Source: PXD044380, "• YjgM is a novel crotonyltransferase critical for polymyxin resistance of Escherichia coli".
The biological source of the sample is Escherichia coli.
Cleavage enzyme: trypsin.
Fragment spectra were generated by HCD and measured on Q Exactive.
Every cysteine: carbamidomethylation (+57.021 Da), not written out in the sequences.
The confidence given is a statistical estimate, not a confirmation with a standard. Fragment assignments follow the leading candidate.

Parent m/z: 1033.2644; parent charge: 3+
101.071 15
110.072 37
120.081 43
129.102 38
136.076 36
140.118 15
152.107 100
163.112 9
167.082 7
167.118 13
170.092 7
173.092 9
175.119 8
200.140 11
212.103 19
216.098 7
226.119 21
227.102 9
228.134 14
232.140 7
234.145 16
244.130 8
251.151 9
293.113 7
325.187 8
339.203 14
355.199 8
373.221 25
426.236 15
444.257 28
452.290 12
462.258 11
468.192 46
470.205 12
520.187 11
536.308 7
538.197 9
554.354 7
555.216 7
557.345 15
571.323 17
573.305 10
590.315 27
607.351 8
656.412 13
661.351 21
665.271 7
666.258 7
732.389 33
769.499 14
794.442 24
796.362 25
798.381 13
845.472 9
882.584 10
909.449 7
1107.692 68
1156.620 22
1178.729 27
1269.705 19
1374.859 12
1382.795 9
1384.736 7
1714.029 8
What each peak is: 175.119 is y1 +R | 373.221 is y3 +PT | 444.257 is y4 +A | 557.345 is y5 +L | 656.412 is y6 +V | 769.499 is y7 +L | 882.584 is y8 +I | 1107.692 is y10 +PQ | 554.354 is y10(2+) | 1178.729 is y11 +A | 1374.859 is y12 +K(+68.03) | 1714.029 is y15 +PEL | 173.092 is b2 +TA | 244.130 is b3 +A | 1156.620 is b11 | 1269.705 is b12 +L | 1384.736 is b13 +D | 226.119 is b3-H2O | 573.305 is b6-H2O | 339.203 is int PQI | 452.290 is int PLLQ | 536.308 is int PELK(+68.03) | 607.351 is int PELK(+68.03)A | 101.071 is Imm-Q | 120.081 is Imm-F
Possible identities:
1. TAAFSLPLLQNLDPELK(+68.03)APQILVLAPTR 99%
Chemical formula: C144H237N35O40; Calculated monoisotopic mass: 3096.7587 Da; Intensity explained: 38%; Species: Escherichia coli; Precursor neutral mass: 3096.771 Da; Order taken from the database: T1-A2, F4-N11, P14-L16, P19-Q20, P26-T27